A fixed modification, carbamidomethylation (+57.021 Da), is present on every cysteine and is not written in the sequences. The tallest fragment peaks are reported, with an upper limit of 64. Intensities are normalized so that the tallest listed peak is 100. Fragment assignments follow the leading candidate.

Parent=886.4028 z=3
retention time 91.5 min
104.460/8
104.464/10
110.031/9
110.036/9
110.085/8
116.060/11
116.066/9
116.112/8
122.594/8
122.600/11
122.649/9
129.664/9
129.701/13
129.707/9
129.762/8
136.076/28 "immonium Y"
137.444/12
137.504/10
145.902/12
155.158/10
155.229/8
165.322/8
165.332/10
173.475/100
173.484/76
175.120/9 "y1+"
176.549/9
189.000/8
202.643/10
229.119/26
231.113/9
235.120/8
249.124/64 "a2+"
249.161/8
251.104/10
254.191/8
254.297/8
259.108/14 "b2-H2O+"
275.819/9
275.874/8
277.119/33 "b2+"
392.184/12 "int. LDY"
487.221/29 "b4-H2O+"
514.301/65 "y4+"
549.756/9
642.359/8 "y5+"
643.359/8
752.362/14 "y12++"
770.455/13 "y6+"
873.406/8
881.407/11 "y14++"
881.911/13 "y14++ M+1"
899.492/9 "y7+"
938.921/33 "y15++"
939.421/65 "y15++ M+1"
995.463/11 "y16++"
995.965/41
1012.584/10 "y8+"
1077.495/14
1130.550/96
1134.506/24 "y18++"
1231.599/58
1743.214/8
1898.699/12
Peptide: EFLDYLDEEESCDLEKQPLER [confident]
Modified residues: only the fixed ones
Share of listed intensity explained: 38%
Organism: Nitratidesulfovibrio vulgaris
Stretches of unproven order: E1-F2, D4-Y5, E10-D13, P18-E20

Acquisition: This one is from Nitratidesulfovibrio vulgaris str. Hildenborough. Experimental condition: strain: Hildenborough DSM 644; material: whole cell pellet; treatment: no sulfamethoxazole; dose: 0 µM; medium: hydrogen, acetate, sulfate; time: day 31, late stationary phase; extract: tryptic digest of crude extract. Digestion enzyme: trypsin. The instrument in this experiment was Orbitrap Fusion; ions were fragmented by HCD.